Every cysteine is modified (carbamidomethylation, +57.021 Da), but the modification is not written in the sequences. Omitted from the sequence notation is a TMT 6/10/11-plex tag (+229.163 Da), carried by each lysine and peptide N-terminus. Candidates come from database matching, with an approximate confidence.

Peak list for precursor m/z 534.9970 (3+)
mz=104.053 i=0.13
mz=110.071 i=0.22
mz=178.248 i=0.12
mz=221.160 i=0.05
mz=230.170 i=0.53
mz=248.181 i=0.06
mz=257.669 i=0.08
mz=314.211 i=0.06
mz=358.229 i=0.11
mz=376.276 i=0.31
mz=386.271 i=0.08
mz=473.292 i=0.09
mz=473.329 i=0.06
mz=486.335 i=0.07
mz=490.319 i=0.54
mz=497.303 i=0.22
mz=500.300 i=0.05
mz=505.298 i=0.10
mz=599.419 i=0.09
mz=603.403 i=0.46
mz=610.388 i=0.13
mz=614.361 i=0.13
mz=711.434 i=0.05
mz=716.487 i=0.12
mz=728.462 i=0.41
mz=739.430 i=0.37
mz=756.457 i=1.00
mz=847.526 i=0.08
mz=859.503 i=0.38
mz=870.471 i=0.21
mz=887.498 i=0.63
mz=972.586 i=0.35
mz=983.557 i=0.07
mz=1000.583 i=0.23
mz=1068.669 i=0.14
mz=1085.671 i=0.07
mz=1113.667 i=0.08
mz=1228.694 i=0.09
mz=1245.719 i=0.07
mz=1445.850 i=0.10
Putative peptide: RQLEMILNK, 99%
Formula: C65[13C]8H129N17[15N]2O18S
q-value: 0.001
Measured neutral mass: 1601.969 Da
Explained peaks:
imm. M 104.053
cleaved tag 230.170
b2++ 257.669
b3++ 314.211
y1 376.276
b1 386.271
y2-NH3 473.292
a2 486.335
y2 490.319
b2-NH3 497.303
a3 599.419
y3 603.403
b3-NH3 610.388
b8++ 614.361
y4 716.487
a4 728.462
b4-NH3 739.430
b4 756.457
y5 847.526
a5 859.503
b5-NH3 870.471
b5 887.498
a6 972.586
b6-NH3 983.557
b6 1000.583
a7 1085.671
b7 1113.667

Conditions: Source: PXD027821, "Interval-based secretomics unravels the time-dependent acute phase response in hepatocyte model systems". Derived from Homo sapiens. Recorded for this sample: material: secretome (cell culture supernatant). The sample was digested using trypsin. Instrument | Q Exactive.